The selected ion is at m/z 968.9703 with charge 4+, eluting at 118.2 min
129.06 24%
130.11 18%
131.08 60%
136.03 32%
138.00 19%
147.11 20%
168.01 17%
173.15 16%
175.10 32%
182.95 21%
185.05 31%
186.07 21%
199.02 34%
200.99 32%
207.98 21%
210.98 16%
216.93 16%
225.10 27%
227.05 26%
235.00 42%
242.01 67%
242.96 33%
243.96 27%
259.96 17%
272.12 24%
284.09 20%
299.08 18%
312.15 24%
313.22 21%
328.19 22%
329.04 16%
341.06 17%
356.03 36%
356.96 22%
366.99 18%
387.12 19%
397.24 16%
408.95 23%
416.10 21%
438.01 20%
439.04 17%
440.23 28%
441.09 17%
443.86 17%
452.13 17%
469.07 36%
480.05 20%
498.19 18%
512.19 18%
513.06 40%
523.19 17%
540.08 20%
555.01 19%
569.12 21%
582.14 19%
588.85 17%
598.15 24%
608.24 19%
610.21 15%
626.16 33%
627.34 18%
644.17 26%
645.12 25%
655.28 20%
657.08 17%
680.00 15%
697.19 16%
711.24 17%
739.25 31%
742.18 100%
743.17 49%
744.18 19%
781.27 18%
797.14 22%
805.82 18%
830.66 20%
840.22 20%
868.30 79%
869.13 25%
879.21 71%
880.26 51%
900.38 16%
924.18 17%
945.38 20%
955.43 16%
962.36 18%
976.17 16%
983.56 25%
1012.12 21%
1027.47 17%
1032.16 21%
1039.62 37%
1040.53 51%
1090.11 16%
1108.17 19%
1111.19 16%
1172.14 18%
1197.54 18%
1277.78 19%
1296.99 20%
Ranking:
  LQGSELSLVPHYDILEPEELAENTSGGDHPSTQGPR (confidence 90%)
Mods: none | Explained intensity: 21% | Protein match: Protein mono-ADP-ribosyltransferase PARP10 (PARP10, Q53GL7) | Protein positions: 236-271 | Taxon: Homo sapiens | Order taken from the database: L1-Q2, S4-E16, P17-D28, P30-G34
Peak assignments: 136.03 immonium Y; 175.10 y1; 242.01 b2; 272.12 y2; 299.08 b3; 440.23 y8++ or y4-NH3; 610.21 b6-H2O; 697.19 b7-H2O; 742.18 y7; 743.17 y7 iso1; 879.21 y8; 880.26 y8 iso1; 1039.62 y20++

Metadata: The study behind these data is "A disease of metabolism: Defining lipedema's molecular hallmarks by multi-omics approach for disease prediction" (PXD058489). The sample was sourced from Homo sapiens. Conditions of this sample: run type: fraction series; material: subcutaneous adipose tissue; fraction: gel slice 1. Proteolysis was carried out with trypsin. The instrument used was Orbitrap Fusion Lumos. Fragments were measured at unit resolution, so match them within 0.5 m/z.